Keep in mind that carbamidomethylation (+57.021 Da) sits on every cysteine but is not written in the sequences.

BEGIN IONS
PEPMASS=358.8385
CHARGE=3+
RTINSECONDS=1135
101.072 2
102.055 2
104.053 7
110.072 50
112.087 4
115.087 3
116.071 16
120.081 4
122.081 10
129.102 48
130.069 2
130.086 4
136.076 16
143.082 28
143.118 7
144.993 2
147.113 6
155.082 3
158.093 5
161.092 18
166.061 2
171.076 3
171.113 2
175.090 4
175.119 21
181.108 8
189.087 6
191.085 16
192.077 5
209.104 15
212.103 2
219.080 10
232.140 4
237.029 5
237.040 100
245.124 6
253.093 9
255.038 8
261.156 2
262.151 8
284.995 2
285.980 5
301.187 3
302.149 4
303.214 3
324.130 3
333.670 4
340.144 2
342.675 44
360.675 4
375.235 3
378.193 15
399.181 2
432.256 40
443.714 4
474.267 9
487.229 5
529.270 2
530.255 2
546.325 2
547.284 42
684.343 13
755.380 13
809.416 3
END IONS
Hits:
1. TSMAHDGLSR, 99%
Calculated monoisotopic mass: 1073.4924 Da | Error: +1.2 ppm | Explained intensity: 55% | Cleavages seen: 9 of 9 | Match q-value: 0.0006 | Precursor neutral mass: 1073.494 Da | Stretches of unproven order: none
Labelled peaks:
y1	175.119
y2	262.151
y3	375.235
y4	432.256
y5	547.284
y6	684.343
y6 2+	342.675
y7	755.380
y7 2+	378.193
y8 2+	443.714
y9 2+	487.229
b2	189.087
y1-NH3	158.093
y2-NH3	245.124
y5-H2O	529.270
y5-NH3	530.255
y6-H2O 2+	333.670
b2-H2O	171.076
a2	161.092
internal GL-CO	143.118
internal GL	171.113
internal AH-CO	181.108
internal SM-CO	191.085
internal AH	209.104
internal SM	219.080
internal HD	253.093
internal AHD	324.130
internal MAH	340.144
imm. M	104.053
imm. H	110.072
imm. R-NH3	112.087

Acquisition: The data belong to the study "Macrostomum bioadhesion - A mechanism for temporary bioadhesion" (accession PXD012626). Source species: Macrostomum lignano. Experimental condition: strain: DV1. enzyme=trypsin. Instrument and fragmentation method: Q Exactive, HCD.